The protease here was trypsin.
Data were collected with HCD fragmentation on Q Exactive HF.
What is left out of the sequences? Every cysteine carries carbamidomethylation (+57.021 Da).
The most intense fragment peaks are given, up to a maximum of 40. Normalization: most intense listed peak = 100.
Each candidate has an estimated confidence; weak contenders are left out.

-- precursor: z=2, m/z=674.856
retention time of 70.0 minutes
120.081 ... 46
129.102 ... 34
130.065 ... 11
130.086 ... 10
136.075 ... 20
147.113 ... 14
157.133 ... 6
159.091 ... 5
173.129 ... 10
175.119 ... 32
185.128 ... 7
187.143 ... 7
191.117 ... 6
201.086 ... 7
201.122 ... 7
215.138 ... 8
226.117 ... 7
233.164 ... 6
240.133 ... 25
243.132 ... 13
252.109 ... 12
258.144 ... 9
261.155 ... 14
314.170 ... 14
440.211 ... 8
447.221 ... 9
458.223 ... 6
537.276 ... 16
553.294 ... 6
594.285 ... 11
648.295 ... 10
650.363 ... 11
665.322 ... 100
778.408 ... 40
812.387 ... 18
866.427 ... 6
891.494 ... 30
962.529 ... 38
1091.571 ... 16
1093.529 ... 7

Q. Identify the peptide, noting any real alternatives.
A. GSLEALLPYTER
ID confidence: 99%

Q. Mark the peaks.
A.
* 136.08 = immonium Y
* 157.13 = int(AL-CO)
* 173.13 = int(SL-CO)
* 175.12 = y1+
* 185.13 = int(AL)
* 201.09 = int(EA)
* 201.12 = int(SL)
* 215.14 = int(LE-CO)
* 240.13 = b3-H2O+
* 243.13 = int(LE)
* 258.14 = b3+
* 314.17 = int(LEA)
* 440.21 = b5-H2O+
* 458.22 = b5+
* 553.29 = b6-H2O+
* 648.30 = y5-NH3+
* 665.32 = y5+
* 778.41 = y6+
* 891.49 = y7+
* 962.53 = y8+
* 1091.57 = y9+

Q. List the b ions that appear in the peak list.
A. b3 and b5.